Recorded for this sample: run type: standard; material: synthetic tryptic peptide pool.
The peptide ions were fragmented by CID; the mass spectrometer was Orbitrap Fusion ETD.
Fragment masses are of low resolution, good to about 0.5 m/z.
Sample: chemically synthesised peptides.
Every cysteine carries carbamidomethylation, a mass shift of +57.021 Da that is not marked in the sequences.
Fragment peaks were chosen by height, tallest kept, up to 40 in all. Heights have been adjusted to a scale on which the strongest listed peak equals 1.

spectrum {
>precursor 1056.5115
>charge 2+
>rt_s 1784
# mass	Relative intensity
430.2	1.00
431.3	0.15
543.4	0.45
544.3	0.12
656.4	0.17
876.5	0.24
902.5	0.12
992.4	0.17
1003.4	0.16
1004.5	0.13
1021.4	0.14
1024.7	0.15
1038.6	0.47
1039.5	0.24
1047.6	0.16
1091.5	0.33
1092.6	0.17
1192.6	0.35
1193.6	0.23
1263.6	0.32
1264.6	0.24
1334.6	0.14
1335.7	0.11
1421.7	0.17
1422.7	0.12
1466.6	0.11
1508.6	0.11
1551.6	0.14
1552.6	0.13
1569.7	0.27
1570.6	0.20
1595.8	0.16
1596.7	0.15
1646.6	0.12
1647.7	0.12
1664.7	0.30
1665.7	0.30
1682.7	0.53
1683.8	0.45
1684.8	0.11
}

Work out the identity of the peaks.
430.2  y4
543.4  y5
656.4  y6
876.5  y8
1091.5  y10
1192.6  y11
1263.6  y12
1334.6  y13
1421.7  y14
1508.6  y15
1595.8  y16
1021.4  b11
1569.7  b16
1682.7  b17
1003.4  b11-H2O
1551.6  b16-H2O
1664.7  b17-H2O
1047.6  prec-H2O++
431.3  y4 isotope
544.3  y5 isotope
1092.6  y10 isotope
1193.6  y11 isotope
1264.6  y12 isotope
1335.7  y13 isotope
1422.7  y14 isotope
1552.6  b16-H2O isotope
1570.6  b16 isotope
1596.7  y16 isotope
1665.7  b17-H2O isotope
1683.8  b17 isotope

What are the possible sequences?
EASTQSSSAATSQGYILPEGK (very strong, 99%)

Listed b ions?
b11, b16 and b17.